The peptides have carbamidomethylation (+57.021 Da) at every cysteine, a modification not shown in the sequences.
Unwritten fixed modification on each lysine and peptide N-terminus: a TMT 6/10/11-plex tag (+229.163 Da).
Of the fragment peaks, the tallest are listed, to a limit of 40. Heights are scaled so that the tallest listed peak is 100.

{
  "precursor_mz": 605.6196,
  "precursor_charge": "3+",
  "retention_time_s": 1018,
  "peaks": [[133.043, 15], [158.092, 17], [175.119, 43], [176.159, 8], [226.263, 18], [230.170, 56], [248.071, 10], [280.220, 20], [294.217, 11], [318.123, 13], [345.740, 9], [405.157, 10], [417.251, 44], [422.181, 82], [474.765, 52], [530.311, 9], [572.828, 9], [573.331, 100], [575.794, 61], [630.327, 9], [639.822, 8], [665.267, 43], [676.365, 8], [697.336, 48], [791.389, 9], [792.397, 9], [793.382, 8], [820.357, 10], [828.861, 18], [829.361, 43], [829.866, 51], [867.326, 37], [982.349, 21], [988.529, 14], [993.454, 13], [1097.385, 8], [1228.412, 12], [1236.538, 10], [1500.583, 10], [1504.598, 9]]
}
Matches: {"KMDDSDQDSCR": "99%"}
PTMs: only the fixed ones
Formula: C65[13C]8H121N19[15N]2O28S2
Precursor mass error: +1.6 ppm
Intensity explained: 60%
Source protein: Paired box protein Pax-8 (PAX8, Q06710)
Location: 197-207
Neutral mass: 1813.837 Da
Residues whose order the peaks leave open: S5-D6, S9-C10
Fragment matches: 422.18 is y3+, 575.79 is b6++, 230.17 is whole tag, 474.77 is b4++, 697.34 is b8++, 417.25 is b3++, 665.27 is y5+, 175.12 is y1+, 867.33 is y7+, 982.35 is y8+, 158.09 is y1-NH3+, 133.04 is imm. C(cam), 318.12 is y2-NH3+, 1228.41 is y10+, 294.22 is b1++, 405.16 is y3-NH3+, 248.07 is int SC, 1097.39 is y9+, 639.82 is b7++

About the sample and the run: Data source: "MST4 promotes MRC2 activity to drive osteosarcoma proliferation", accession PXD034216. Organism of origin: Homo sapiens. Conditions of this sample: strain: SaOS-2; material: osteosarcoma cells; tmt mix: MST4 overexpression and empty vector control, three replicates each. Peptides were generated by digestion with trypsin. Run on Orbitrap Fusion, fragmented with HCD.